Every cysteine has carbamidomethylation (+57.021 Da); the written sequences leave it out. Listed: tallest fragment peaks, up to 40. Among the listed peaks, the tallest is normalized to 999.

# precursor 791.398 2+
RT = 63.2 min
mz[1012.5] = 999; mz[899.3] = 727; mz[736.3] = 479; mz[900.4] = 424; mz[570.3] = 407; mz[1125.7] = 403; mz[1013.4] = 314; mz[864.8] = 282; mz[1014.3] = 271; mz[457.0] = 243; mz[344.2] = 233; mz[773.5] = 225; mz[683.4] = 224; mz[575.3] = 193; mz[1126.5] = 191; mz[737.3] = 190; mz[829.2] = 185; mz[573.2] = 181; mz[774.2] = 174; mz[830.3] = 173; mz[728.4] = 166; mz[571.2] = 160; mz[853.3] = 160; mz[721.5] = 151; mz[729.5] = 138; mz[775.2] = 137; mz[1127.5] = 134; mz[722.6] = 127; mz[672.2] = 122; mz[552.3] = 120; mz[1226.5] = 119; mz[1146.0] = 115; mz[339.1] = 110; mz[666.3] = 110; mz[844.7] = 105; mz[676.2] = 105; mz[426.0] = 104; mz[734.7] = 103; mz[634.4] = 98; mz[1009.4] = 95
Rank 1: NNDLILYYFSDAK[Label:13C(6)]
Confidence: very high
Other candidates: nothing close
Modified residues: a heavy SILAC label on K13
Monoisotopic mass: 1580.7818 Da
Explained intensity: 63%
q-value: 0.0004
Protein's organism: Mus musculus
Order taken from the database: N1-D3, D11-K13
Explained peaks: y3 339.1 | y4 426.0 | y5 573.2 | y6 736.3 | y7 899.3 | y8 1012.5 | y9 1125.7 | b3 344.2 | b4 457.0 | b5 570.3 | b6 683.4 | b8 1009.4 | b5-H2O 552.3 | b6-NH3 666.3 | b10-NH3 1226.5 | b5 isotope 571.2 | y6 isotope 737.3 | y7 isotope 900.4 | y8 isotope 1013.4

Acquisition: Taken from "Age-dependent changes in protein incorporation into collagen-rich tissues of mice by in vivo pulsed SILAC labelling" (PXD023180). Source organism: Mus musculus. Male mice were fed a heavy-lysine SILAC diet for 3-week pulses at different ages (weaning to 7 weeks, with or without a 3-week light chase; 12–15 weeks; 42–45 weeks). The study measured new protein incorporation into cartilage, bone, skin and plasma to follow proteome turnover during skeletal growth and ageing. The sample: treatment: pulsed SILAC heavy lysine diet. enzyme=trypsin. The technique used to fragment the peptides was CID. Fragments were measured at unit resolution, so match them within 0.5 m/z.